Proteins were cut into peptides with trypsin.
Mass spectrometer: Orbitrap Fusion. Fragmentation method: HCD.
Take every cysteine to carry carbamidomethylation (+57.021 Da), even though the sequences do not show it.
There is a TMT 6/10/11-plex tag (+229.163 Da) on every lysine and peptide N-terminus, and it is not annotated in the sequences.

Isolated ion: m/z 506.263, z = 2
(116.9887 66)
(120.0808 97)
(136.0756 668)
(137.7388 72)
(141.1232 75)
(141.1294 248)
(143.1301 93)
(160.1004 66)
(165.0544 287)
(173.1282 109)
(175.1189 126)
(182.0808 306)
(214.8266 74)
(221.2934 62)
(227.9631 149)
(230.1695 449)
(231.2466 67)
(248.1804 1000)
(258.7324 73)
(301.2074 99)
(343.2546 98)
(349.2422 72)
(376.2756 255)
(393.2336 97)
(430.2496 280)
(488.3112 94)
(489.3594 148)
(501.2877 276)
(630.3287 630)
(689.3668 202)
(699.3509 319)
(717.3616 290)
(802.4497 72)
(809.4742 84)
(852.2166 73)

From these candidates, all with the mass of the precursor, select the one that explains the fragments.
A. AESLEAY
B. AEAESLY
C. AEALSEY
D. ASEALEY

B - AEAESLY.

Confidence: high, 99%
Assigned peaks:
182.0808 → y1
301.2074 → b1
430.2496 → b2
501.2877 → b3
630.3287 → b4
717.3616 → b5
699.3509 → b5-H2O
689.3668 → a5
136.0756 → Y immonium
230.1695 → cleaved tag